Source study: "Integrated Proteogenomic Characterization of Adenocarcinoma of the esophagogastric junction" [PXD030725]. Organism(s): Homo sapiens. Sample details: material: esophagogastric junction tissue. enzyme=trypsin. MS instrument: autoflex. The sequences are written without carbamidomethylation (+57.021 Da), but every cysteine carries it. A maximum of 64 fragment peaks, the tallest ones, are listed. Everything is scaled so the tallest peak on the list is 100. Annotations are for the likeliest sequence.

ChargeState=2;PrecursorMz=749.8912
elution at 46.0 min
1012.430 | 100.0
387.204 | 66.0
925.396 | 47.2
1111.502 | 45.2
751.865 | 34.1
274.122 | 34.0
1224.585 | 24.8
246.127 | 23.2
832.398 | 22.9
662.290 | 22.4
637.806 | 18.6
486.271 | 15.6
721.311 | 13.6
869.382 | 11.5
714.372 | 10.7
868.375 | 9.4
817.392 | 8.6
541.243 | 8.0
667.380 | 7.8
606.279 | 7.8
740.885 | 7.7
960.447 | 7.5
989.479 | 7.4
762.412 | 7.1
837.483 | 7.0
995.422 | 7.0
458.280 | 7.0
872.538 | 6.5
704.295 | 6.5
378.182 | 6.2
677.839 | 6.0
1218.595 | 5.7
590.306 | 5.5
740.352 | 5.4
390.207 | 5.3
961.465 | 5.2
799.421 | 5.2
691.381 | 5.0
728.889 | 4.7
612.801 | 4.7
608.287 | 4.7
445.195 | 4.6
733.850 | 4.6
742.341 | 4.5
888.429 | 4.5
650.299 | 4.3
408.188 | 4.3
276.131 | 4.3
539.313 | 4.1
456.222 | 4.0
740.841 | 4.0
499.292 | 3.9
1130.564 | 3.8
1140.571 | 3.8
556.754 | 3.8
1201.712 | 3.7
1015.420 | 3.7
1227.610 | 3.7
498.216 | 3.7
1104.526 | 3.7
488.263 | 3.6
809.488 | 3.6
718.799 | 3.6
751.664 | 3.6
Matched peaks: y5 662.290, y7 +GL 832.398, y8 +Q 960.447, y10 +GL 1130.564, y13^2 +PLS 714.372, b6 539.313, b7 +Q 667.380, b9 +GL 837.483, y7-NH3^2 408.188, a9 809.488, precursor-H2O^2 740.885
Sequence: APLSGLQGLPECTR
Est. probability: 40%
Not ruled out: anything else, 60%
Observed mass: 1497.768 Da